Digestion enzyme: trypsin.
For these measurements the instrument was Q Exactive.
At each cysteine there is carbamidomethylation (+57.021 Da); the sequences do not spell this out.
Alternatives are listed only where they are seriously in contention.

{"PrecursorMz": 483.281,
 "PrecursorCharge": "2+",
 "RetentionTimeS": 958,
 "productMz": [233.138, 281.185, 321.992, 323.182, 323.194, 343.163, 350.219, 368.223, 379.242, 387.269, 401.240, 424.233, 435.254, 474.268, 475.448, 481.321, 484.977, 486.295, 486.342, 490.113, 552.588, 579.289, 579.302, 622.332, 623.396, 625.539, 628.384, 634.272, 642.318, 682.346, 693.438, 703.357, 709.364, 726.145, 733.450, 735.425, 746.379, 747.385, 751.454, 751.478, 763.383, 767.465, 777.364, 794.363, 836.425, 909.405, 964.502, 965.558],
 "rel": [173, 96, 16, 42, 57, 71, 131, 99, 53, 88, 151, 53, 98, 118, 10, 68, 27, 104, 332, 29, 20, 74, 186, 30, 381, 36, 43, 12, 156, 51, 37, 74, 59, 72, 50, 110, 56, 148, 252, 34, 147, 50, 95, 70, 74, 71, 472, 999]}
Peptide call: DVQHVIVR
Est. probability: 95%
Molecular formula: C42H72N14O12
Theoretical neutral mass: 964.5454 Da
Explained intensity: 25%
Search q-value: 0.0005
Neutral mass: 964.547 Da
Fragment matches: b3 (343.163), HVI internal (350.219), y3 (387.269), parent-H2O++ (474.268), y4 (486.342), b5 (579.289), y5 (623.396), y6 (751.454)